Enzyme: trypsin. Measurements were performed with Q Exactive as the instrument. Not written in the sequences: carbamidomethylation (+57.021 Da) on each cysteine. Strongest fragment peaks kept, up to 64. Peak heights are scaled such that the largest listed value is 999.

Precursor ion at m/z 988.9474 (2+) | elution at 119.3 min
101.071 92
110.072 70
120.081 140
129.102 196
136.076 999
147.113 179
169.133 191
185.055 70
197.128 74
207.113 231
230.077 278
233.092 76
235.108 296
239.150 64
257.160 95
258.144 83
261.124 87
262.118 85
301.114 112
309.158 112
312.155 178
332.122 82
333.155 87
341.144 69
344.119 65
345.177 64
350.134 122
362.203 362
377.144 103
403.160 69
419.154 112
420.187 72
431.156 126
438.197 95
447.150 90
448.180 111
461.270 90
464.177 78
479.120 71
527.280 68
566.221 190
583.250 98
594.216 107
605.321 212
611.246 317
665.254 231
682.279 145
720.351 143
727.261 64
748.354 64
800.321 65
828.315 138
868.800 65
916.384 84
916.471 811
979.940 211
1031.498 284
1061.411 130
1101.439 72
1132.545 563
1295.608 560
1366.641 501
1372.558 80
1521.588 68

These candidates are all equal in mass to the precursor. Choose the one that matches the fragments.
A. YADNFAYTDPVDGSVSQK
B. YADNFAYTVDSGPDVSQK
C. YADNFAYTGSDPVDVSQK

It is A, YADNFAYTDPVDGSVSQK. Matched b and y ions by option: 17 for A, 12 for B and 12 for C.

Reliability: 99%
Explained peaks: 101.071 = imm Q, 120.081 = imm F, 129.102 = y1-H2O, 136.076 = imm Y, 147.113 = y1, 169.133 = int. PV-CO, 197.128 = int. PV, 207.113 = a2, 230.077 = int. DN, 235.108 = b2, 257.160 = y2-H2O, 258.144 = y2-NH3, 262.118 = int. NF, 301.114 = int. ADN, 312.155 = int. DPV, 332.122 = b3-H2O, 333.155 = int. NFA, 345.177 = y3-NH3, 350.134 = b3, 362.203 = y3, 377.144 = int. DNF, 447.150 = b4-NH3, 448.180 = int. ADNF, 461.270 = y4, 464.177 = b4, 583.250 = a5, 594.216 = b5-NH3, 605.321 = y6, 611.246 = b5, 665.254 = b6-NH3, 682.279 = b6, 720.351 = y7, 748.354 = y14-H2O^2, 828.315 = b7-NH3, 916.471 = y9, 979.940 = precursor-H2O^2, 1031.498 = y10, 1061.411 = b9, 1132.545 = y11, 1295.608 = y12, 1366.641 = y13, 1372.558 = b12